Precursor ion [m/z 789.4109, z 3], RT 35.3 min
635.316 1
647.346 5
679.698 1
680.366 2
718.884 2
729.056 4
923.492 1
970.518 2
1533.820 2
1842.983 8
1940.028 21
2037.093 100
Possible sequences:
1. [-17.0265]-QAFPPPNVPGPRFPPPNFPGPR (tentative, 60%)
Neutral mass: 2365.211 Da
Interpreted peaks:
635.316 1 unassigned
647.346 5 unassigned
679.698 1 y19+++
680.366 2 unassigned
718.884 2 unassigned
729.056 4 unassigned
923.492 1 unassigned
970.518 2 y18++
1533.820 2 unassigned
1842.983 8 y17
1940.028 21 y18
2037.093 100 y19

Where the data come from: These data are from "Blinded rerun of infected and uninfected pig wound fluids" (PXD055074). Taxon: Sus scrofa domesticus. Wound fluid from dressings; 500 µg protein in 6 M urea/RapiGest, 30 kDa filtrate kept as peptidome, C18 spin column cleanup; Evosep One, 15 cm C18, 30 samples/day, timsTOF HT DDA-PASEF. The sample: material: wound fluid from dressing; time: 24 hours post infection (day 1); extract: endogenous peptides (30 kDa filtrate). The digest was prepared with trypsin. The mass spectrometer used for acquisition was timsTOF HT.